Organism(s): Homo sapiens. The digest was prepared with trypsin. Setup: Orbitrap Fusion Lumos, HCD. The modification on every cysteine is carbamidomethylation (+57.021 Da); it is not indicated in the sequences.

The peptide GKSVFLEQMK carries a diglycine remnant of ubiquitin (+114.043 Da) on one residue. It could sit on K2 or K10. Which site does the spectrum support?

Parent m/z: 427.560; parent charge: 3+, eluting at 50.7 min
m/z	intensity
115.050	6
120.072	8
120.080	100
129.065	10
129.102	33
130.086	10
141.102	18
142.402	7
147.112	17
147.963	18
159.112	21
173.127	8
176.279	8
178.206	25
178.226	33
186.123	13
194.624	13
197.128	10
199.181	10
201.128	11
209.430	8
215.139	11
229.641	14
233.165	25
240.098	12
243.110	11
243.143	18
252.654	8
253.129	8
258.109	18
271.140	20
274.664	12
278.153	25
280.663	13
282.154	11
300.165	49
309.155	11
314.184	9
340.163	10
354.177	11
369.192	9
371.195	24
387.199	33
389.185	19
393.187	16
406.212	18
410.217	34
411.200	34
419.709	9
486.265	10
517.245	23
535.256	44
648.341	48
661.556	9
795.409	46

It sits on K2: GK(gg)SVFLEQMK. The fragment evidence, b2 at 300.165, y5 at 648.341 and y6 at 795.409, agrees with K2 but not with K10.

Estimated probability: 99%
Ions assigned:
| m/z | ion |
|---|---|
| 120.080 | Imm-F |
| 129.102 | y1-H2O |
| 130.086 | y1-NH3 |
| 147.112 | y1 |
| 240.098 | int. EQ-H2O |
| 258.109 | int. EQ |
| 278.153 | y2 |
| 282.154 | b2-H2O |
| 300.165 | b2 |
| 369.192 | b3-H2O |
| 371.195 | int. LEQ |
| 387.199 | b3 |
| 389.185 | y3-NH3 |
| 406.212 | y3 |
| 486.265 | b4 |
| 517.245 | y4-H2O |
| 535.256 | y4 |
| 648.341 | y5 |
| 795.409 | y6 |